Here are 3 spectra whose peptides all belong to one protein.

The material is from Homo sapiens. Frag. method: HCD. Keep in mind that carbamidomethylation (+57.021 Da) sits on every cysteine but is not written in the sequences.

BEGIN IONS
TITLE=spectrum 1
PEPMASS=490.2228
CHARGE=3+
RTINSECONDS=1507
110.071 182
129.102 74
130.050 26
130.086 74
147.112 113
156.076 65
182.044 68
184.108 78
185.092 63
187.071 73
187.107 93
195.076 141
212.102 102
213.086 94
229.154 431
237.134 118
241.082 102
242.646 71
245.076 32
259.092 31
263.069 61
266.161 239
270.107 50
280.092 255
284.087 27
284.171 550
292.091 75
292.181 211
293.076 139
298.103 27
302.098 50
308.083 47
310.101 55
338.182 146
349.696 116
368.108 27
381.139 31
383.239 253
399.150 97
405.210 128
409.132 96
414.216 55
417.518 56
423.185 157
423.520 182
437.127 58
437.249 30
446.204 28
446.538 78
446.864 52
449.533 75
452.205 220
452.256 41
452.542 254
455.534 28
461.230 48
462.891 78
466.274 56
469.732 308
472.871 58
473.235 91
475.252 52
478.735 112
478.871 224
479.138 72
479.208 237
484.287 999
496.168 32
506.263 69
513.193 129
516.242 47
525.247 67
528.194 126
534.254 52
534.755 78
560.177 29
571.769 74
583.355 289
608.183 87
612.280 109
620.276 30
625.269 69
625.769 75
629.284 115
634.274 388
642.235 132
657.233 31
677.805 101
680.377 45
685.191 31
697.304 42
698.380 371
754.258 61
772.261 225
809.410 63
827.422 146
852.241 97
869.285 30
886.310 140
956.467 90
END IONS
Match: NPDGEEEDVTVHK (firm, 99%)
Ions assigned:
484.287  y4
284.171  y2
698.380  y6
469.732  y8-H2O++
583.355  y5
452.542  y12+++ 13C
383.239  y3
266.161  y2-H2O
452.205  y12+++
292.181  y5++
110.071  H immonium
827.422  y7
338.182  int TVH
195.076  b2-NH3
886.310  b8
642.235  b6
513.193  b5
405.210  y7-H2O++
528.194  int PDGEE
237.134  int VH
349.696  y6++
629.284  y11++
147.112  y1
478.735  y8++
212.102  b2
241.082  int EE-H2O
677.805  y12++
399.150  int PDGE
213.086  int PD
956.467  y8
184.108  a2
129.102  y1-H2O
130.086  y1-NH3
571.769  y10++
187.071  int GE
242.646  y4++
185.092  int PD-CO
809.410  y7-H2O
754.258  b7-NH3
466.274  y4-H2O
310.101  b3-NH3
414.216  y7++
534.254  y9-H2O++
270.107  int PDG
302.098  int DGE
680.377  y6-H2O
245.076  int ED
496.168  b5-NH3
259.092  int EE
657.233  int PDGEEE
437.249  int VTVH
869.285  b8-NH3
620.276  y11-H2O++
284.087  int DGE-H2O

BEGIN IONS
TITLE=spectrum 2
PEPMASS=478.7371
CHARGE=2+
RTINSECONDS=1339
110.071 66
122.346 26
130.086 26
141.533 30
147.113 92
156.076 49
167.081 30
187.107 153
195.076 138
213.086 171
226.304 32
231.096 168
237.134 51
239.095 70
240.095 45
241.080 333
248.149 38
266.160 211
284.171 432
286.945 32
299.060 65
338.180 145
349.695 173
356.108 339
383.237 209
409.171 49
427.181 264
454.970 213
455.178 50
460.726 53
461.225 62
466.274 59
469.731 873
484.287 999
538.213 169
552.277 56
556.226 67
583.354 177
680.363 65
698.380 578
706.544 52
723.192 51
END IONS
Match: EEDVTVHK (firm, 99%)
Ions assigned:
484.287  y4
469.731  parent-H2O++
698.380  y6
284.171  y2
356.108  b3-H2O
241.080  b2-H2O
266.160  y2-H2O
383.237  y3
583.354  y5
349.695  y6++
231.096  a2
338.180  int TVH
147.113  y1
556.226  b5-H2O
110.071  H immonium
466.274  y4-H2O
237.134  int VH
455.178  b4-H2O
130.086  y1-NH3

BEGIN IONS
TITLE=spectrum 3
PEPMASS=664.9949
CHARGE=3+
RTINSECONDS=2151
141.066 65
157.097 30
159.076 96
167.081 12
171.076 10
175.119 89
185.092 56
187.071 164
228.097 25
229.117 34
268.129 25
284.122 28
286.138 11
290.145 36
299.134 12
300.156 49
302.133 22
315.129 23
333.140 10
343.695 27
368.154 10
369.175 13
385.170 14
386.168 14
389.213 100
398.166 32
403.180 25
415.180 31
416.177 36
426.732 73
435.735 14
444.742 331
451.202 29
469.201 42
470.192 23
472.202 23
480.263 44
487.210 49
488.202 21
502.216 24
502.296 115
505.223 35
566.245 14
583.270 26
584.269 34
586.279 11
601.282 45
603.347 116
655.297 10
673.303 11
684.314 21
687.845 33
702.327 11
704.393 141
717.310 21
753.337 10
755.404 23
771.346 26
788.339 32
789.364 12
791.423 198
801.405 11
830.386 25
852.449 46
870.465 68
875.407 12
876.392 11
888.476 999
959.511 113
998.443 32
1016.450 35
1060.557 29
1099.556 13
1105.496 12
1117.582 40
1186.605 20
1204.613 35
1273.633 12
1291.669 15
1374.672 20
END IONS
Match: GEIDSVTSSGTAPSTTLVDR (firm, 99%)
Ions assigned:
888.476  y8
444.742  y8++
791.423  y7
187.071  b2
704.393  y6
603.347  y5
502.296  y4
959.511  y9
389.213  y3
159.076  a2
175.119  y1
870.465  y8-H2O
185.092  int PS
300.156  b3
601.282  b6
480.263  y9++
1117.582  y11
290.145  y2
1204.613  y12
1016.450  b11-H2O
229.117  int ID
687.845  y14-H2O++
415.180  b4
157.097  int PS-CO
1060.557  y10
284.122  int DSV-H2O
343.695  y6-H2O++
583.270  b6-H2O
771.346  b8-H2O
268.129  int PST-H2O
403.180  int DSVT
502.216  b5
302.133  int DSV
684.314  b7-H2O
1186.605  y12-H2O
1374.672  y14-H2O
435.735  y8-H2O++
1105.496  b12
789.364  b8
167.081  int PS-H2O
1273.633  y13-H2O
702.327  b7
876.392  b9
286.138  int PST
333.140  int TSSG

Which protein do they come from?
Cep170-like protein (CEP170P1, Q96L14).

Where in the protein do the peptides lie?
GEIDSVTSSGTAPSTTLVDR (47-66), NPDGEEEDVTVHK (281-293), EEDVTVHK (286-293).

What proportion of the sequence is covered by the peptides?
Together they cover 33 out of 293 residues (11%).